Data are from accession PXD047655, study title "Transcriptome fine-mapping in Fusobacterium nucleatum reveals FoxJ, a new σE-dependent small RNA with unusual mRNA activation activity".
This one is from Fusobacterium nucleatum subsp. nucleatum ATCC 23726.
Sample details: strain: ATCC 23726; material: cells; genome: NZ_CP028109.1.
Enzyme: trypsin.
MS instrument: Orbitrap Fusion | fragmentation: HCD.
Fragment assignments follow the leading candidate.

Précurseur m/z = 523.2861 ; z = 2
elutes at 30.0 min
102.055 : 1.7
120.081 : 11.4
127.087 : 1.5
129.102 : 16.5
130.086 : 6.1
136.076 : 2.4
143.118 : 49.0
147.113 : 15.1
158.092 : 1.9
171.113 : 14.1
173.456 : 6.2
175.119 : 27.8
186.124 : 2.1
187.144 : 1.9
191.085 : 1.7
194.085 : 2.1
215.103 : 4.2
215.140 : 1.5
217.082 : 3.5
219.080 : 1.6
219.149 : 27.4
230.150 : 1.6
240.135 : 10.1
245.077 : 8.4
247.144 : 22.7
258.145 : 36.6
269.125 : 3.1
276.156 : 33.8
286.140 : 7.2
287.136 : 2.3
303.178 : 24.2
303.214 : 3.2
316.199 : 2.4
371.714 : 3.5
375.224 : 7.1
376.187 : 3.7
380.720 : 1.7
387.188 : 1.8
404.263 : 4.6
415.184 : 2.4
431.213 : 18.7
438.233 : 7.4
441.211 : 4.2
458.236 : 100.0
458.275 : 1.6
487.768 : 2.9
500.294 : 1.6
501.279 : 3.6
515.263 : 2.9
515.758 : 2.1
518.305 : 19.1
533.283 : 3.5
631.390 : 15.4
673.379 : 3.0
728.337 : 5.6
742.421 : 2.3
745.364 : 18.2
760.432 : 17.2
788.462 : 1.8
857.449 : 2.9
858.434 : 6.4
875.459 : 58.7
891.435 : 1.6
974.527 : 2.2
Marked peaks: y7 875.459; a2 143.118; a3 258.145; y1 175.119; y4 518.305; y6 760.432; y5 631.390; b2 171.113; int. DE 245.077; y7²⁺ 438.233; b3 286.140; y7-NH3 858.434; y3 404.263; int. VD 215.103; y4-NH3 501.279; int. DE-CO 217.082; y6-H2O²⁺ 371.714; y2 303.214; y8²⁺ 487.768; y7-H2O 857.449; y5²⁺ 316.199; b4 415.184; y6-H2O 742.421; y8 974.527; y1-NH3 158.092; a4 387.188; imm(E) 102.055; y6²⁺ 380.720; int. TK 230.150; y4-H2O 500.294
Plausible peptides:
1. AVDEINTKR: 99%
Mass error: +1.2 ppm